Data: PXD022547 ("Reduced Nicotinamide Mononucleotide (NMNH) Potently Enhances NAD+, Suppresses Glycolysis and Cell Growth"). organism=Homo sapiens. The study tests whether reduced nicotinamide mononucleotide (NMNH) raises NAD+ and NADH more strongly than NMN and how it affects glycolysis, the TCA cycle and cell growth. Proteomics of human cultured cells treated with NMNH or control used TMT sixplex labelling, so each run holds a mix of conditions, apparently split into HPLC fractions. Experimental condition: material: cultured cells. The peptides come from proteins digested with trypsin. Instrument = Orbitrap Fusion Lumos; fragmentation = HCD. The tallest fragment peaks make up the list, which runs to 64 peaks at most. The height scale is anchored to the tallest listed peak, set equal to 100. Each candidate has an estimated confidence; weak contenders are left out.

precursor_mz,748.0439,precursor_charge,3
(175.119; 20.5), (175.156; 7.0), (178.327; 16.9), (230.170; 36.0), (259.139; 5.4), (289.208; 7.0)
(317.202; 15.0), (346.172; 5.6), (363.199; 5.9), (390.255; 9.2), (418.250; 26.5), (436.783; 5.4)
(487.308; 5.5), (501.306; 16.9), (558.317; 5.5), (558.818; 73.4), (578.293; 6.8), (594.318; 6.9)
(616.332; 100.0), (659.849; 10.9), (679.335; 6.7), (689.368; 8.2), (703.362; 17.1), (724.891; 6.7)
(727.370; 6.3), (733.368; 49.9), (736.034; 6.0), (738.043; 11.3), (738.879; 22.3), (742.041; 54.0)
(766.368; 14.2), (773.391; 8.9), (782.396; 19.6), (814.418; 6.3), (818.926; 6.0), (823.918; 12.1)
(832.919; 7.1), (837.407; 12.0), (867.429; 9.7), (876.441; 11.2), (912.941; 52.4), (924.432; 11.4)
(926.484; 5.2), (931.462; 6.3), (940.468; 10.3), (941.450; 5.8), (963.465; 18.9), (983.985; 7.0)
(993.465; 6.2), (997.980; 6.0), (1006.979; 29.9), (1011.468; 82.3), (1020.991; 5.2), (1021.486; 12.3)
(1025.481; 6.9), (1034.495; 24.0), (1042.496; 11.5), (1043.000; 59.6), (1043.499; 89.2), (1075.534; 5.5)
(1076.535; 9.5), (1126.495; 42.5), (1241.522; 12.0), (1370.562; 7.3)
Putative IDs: {"(tmt)-STPK(tmt)EDDSSASTSQSTR": 0.99}
Mods: a TMT 6/10/11-plex tag on the N-terminus and a TMT 6/10/11-plex tag on K4
Chemical formula: C84[13C]8H154N24[15N]2O38
Matched intensity: 69%
Cleavages seen: 15 of 16
Protein match: Eukaryotic translation initiation factor 4B (EIF4B, P23588)
Residues: 340-356
Protein's organism: Homo sapiens
Residues whose order the peaks leave open: P3-K4
Marked peaks: [(616.33, "b7++"), (1011.47, "y10"), (558.82, "b6++"), (742.04, "precursor-H2O+++"), (912.94, "y15++"), (1126.50, "y11"), (230.17, "tag ion"), (418.25, "b2"), (1034.50, "b16++"), (738.88, "b10++"), (175.12, "y1"), (782.40, "b11++"), (963.47, "y16++"), (703.36, "b9++"), (501.31, "b5++"), (317.20, "b1"), (766.37, "y7"), (823.92, "b12-H2O++"), (837.41, "y8"), (1241.52, "y12"), (924.43, "y9"), (876.44, "b13++"), (659.85, "b8++"), (940.47, "b14++"), (867.43, "b13-H2O++"), (390.26, "a2"), (773.39, "b11-H2O++"), (1370.56, "y13"), (832.92, "b12++"), (983.99, "b15++"), (289.21, "a1"), (578.29, "y5"), (679.34, "y6"), (931.46, "b14-H2O++"), (814.42, "int(PK(tmt)EDD)"), (993.47, "y10-H2O"), (363.20, "y3"), (346.17, "y3-NH3"), (487.31, "a3"), (436.78, "b4++"), (259.14, "y2-NH3")]